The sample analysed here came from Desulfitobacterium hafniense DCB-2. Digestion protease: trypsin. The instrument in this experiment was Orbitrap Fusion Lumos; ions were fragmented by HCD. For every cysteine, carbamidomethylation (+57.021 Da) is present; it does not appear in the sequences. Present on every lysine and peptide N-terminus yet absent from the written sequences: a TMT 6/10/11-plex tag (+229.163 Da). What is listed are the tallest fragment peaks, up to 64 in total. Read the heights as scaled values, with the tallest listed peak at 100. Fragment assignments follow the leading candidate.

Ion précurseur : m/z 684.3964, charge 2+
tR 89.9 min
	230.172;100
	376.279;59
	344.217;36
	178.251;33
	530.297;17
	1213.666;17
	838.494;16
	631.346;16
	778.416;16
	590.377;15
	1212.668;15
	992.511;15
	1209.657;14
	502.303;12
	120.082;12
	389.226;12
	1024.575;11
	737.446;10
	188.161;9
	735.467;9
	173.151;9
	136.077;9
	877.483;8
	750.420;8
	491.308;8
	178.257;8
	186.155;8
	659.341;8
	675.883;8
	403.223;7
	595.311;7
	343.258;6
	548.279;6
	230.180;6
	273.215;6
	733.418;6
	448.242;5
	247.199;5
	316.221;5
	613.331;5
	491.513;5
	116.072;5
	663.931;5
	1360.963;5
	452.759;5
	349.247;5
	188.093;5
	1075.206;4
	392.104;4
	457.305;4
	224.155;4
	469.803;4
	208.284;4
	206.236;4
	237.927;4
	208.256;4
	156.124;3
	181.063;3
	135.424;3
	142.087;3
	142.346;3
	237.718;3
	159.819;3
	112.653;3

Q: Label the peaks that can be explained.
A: 376.279 = y1; 491.308 = y2; 590.377 = y3; 737.446 = y4; 838.494 = y5; 1024.575 = y6; 344.217 = b1; 530.297 = b2; 631.346 = b3; 778.416 = b4; 877.483 = b5; 992.511 = b6; 613.331 = b3-H2O; 316.221 = a1; 502.303 = a2; 750.420 = a4; 675.883 = precursor-NH3^2+; 120.082 = immonium F; 230.172 = intact tag

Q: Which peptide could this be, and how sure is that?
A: NWTFVDK (prob. 99%)

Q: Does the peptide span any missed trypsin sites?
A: No missed cleavages.